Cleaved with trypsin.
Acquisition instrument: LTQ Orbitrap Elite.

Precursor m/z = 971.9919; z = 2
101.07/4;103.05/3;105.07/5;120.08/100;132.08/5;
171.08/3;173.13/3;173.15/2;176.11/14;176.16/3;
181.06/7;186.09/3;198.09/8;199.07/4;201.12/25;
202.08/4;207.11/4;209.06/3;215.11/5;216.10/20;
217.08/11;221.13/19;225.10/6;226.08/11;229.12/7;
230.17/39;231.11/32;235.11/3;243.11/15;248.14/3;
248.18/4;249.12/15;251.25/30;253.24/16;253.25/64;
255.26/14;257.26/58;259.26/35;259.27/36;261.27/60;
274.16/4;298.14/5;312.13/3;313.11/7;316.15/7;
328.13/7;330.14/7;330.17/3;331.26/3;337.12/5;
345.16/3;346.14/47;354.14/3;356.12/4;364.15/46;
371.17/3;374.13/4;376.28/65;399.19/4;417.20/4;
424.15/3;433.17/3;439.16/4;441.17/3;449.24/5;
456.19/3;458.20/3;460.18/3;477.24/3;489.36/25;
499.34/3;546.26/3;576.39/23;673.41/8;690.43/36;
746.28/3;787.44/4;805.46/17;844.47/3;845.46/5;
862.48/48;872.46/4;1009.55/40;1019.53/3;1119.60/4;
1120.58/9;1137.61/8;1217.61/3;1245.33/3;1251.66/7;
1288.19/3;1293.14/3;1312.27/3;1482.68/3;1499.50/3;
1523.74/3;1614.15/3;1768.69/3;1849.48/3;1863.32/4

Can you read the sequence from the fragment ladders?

Precursor record: m/z 971.9919 | charge 2+ | neutral mass 1941.969 Da.

In the y series, reading runs from the C-terminus and begins at water plus a proton (19.018):
y1 376.28: +357.26 = K(+229.16)
y2 489.36: +113.08 = L/I
y3 576.39: +87.03 = S
y4 690.43: +114.04 = N
y5 805.46: +115.03 = D
y6 862.48: +57.02 = G
y7 1009.55: +147.07 = F
y8 1137.61: +128.06 = Q
y9 1251.66: +114.05 = N
MH+ - last y ion: 691.32 = a gap, not read here

Stepping through the b ions from the N-terminus, beginning from a proton (1.007):
b2 249.12: +248.11 = a gap, perhaps F + T
b3 364.15: +115.03 = D
b4 477.24: +113.09 = L/I

b 477.24 plus y 1251.66 differs from the neutral mass plus two protons by 215.08 = a gap, perhaps N + T, or Q + S

That gives [248.11]DL[215.08]NQFGDNSLK[TMT6plex]; these steps do not settle the rest. I and L are not distinguished.

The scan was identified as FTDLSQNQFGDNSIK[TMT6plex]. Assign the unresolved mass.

248.11: FT, 248.116 by calculation
215.08: SQ, 215.091 by calculation
Calculated mass 1941.964 Da; observed 1941.969 Da.

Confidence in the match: 99%
Ion assignments:
Q immonium 101.07
F immonium 120.08
LS-CO internal 173.13
SQ-H2O internal 198.09
TD-H2O internal 199.07
LS internal 201.12
NS internal 202.08
QN-CO internal 215.11
SQ internal 216.10
TD internal 217.08
a2 221.13
DL internal 229.12
intact tag 230.17
b2-H2O 231.11
QN internal 243.11
b2 249.12
DLS-H2O internal 298.14
SQN-H2O internal 312.13
DLS internal 316.15
SQN internal 330.14
TDL internal 330.17
b3-H2O 346.14
b3 364.15
QNQ internal 371.17
GDNS internal 374.13
y1 376.28
TDLS internal 417.20
a4 449.24
SQNQ internal 458.20
b4 477.24
y2 489.36
b5-H2O 546.26
y3 576.39
y4-NH3 673.41
y4 690.43
y5 805.46
y6-H2O 844.47
y6-NH3 845.46
y6 862.48
y7 1009.55
y8-H2O 1119.60
y8-NH3 1120.58
y8 1137.61
y9 1251.66